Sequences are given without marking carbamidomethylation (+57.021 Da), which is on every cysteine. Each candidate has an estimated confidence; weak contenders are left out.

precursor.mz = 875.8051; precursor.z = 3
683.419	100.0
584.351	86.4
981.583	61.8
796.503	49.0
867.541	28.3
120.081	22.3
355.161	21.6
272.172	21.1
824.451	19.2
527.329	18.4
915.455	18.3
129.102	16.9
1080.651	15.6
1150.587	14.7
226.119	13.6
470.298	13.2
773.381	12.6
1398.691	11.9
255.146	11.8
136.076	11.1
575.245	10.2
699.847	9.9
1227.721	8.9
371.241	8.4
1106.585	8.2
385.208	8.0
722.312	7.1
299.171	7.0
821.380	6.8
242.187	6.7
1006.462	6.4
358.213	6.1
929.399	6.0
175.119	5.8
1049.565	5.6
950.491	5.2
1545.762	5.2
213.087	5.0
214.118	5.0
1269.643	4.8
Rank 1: LKVEPQEPGAGYEFVNAIVGGVVPR (confident)
Precursor error: -1.1 ppm
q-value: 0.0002
Residues whose order the peaks leave open: L1-K2, V3-E4, P5-E7, P8-A10, G21-V22
Identified fragments: imm. F 120.081; imm. Y 136.076; y1 175.119; internal-VN 214.118; internal-PQ 226.119; b2 242.187; y2-NH3 255.146; y2 272.172; internal-NAI 299.171; internal-EPQ 355.161; y3 371.241; b4 470.298; y5 527.329; internal-PGAGYE 575.245; y6 584.351; y7 683.419; b13^2 699.847; b14^2 773.381; y8 796.503; b7 824.451; y9 867.541; b17^2 915.455; y10 981.583; b10 1049.565; y11 1080.651; b11 1106.585; y12 1227.721; b12 1269.643; b13 1398.691; b14 1545.762

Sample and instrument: Protease used: trypsin. Fragmentation: HCD; instrument: Orbitrap Exploris 480.